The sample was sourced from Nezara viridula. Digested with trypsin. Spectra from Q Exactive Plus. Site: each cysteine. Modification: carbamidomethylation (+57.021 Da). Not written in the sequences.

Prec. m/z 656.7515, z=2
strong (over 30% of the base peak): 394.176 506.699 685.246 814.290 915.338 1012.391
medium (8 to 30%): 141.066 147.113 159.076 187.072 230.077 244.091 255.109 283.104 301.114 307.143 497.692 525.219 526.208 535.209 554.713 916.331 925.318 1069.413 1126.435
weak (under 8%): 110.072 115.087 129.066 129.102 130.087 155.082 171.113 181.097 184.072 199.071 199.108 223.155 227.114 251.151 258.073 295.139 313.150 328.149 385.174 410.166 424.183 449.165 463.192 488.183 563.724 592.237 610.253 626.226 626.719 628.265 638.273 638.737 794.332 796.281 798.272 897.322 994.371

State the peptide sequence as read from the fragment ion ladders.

The neutral mass of the precursor (m/z 656.7515, 2+) is 1311.488 Da.

Beginning at water plus a proton (19.018), read the y ions from the C-terminus:
y1 147.113: +128.095 = K
y2 307.143: +160.030 = C(+57.02)
y3 394.176: +87.033 = S
y4 525.219: +131.043 = M
y5 685.246: +160.027 = C(+57.02)
y6 814.290: +129.044 = E
y7 915.338: +101.048 = T
y8 1012.391: +97.053 = P
y9 1069.413: +57.022 = G
y10 1126.435: +57.022 = G
From the end of the y ladder to the whole peptide (MH+): 186.06 = tentatively W, or A + D, or E + G, order unknown

Take a proton (1.007) as the start and read the b series from the N-terminus:
b ion 187.072: +186.065 = tentatively W, or A + D, or E + G, order unknown
b ion 244.091: +57.019 = G
b ion 301.114: +57.023 = G

Result: [gap 186.065]GGPTECMSCK, incomplete where a mass is shown.

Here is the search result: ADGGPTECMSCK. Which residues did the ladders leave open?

AD weighs 186.064, for the gap of 186.065.
Whole peptide: calculated 1311.489 Da, measured 1311.488.

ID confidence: 0.99
Identified fragments: 129.102 -> y(1)-H2O, 130.087 -> y(1)-NH3, 147.113 -> y(1), 155.082 -> int GP, 159.076 -> a(2), 171.113 -> int PT-CO, 181.097 -> int PT-H2O, 187.072 -> b(2), 199.108 -> int PT, 230.077 -> int DGG, 244.091 -> b(3), 283.104 -> b(4)-H2O, 301.114 -> b(4), 307.143 -> y(2), 313.150 -> int GGPT, 328.149 -> int PTE, 385.174 -> int GPTE, 394.176 -> y(3), 449.165 -> y(7)-H2O 2+, 488.183 -> int PTEC, 497.692 -> y(8)-H2O 2+, 506.699 -> y(8) 2+, 525.219 -> y(4), 526.208 -> y(9)-H2O 2+, 535.209 -> y(9) 2+, 554.713 -> y(10)-H2O 2+, 563.724 -> y(10) 2+, 610.253 -> b(7)-H2O, 685.246 -> y(5), 796.281 -> y(6)-H2O, 814.290 -> y(6), 897.322 -> y(7)-H2O, 915.338 -> y(7), 1012.391 -> y(8), 1069.413 -> y(9), 1126.435 -> y(10)